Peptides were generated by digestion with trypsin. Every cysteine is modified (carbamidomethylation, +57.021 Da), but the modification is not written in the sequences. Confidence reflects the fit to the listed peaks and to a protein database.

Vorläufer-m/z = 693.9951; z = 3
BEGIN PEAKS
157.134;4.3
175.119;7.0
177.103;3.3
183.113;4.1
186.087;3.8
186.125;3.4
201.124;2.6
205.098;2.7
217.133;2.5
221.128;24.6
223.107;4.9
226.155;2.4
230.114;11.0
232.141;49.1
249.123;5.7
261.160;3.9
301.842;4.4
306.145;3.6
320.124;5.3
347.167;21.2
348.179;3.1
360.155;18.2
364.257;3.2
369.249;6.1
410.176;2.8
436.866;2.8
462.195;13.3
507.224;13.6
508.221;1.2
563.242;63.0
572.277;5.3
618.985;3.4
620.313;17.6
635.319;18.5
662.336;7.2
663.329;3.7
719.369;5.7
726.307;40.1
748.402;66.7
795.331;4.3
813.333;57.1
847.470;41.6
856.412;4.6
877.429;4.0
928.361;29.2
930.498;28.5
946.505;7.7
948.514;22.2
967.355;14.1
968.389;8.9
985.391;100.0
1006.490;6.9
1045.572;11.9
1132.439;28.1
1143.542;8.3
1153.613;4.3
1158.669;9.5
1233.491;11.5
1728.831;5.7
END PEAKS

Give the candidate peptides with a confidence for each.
{"KPFDFLVTFGDSYTDN[+0.9840]GR": "99%"}

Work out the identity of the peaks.
y1 = 175.119; internal FG-CO = 177.103; internal VT-H2O = 183.113; internal VT = 201.124; internal FG = 205.098; internal TF-CO = 221.128; b2 = 226.155; y2 = 232.141; internal TF = 249.123; internal FL = 261.160; internal TFG = 306.145; internal FGD = 320.124; y3 = 347.167; internal PFD = 360.155; y4 = 462.195; internal PFDF = 507.224; y5 = 563.242; b5 = 635.319; y6 = 726.307; b6 = 748.402; y7-H2O = 795.331; y7 = 813.333; b7 = 847.470; y8 = 928.361; b8-H2O = 930.498; b8 = 948.514; y9 = 985.391; y11 = 1233.491

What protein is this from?
Carbohydrate esterase family 16 protein (SMACR_00985, A0A8S8ZHI1), residues 25 to 42.

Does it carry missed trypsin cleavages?
None present.

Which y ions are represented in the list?
y1, y2, y3, y4, y5, y6, y7, y8, y9 and y11.